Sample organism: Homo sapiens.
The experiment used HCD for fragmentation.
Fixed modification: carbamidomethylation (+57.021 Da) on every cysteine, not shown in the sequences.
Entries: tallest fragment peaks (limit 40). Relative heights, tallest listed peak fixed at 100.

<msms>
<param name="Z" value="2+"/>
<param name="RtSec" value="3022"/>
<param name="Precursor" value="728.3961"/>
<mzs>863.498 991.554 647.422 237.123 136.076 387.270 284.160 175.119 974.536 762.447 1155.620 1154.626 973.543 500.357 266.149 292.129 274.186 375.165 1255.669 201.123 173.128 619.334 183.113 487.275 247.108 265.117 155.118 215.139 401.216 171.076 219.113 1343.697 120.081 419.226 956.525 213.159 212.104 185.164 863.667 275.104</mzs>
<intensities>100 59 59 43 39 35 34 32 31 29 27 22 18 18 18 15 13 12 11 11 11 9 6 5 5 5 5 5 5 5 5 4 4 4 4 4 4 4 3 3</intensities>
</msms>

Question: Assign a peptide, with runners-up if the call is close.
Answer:
1. LSTYQTDFILVR | 0.99

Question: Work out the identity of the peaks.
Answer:
| m/z | ion |
|---|---|
| 175.119 | y(1) |
| 274.186 | y(2) |
| 387.270 | y(3) |
| 500.357 | y(4) |
| 647.422 | y(5) |
| 762.447 | y(6) |
| 863.498 | y(7) |
| 991.554 | y(8) |
| 1154.626 | y(9) |
| 1255.669 | y(10) |
| 201.123 | b(2) |
| 973.543 | y(8)-H2O |
| 974.536 | y(8)-NH3 |
| 487.275 | y(8)-H2O²⁺ |
| 619.334 | y(10)-H2O²⁺ |
| 183.113 | b(2)-H2O |
| 284.160 | b(3)-H2O |
| 173.128 | a(2) |
| 185.164 | internal LV-CO |
| 213.159 | internal LV |
| 237.123 | internal TY-CO |
| 247.108 | internal TY-H2O |
| 265.117 | internal TY |
| 292.129 | internal YQ |
| 120.081 | Imm-F |
| 136.076 | Imm-Y |
| 1155.620 | y(9)+i |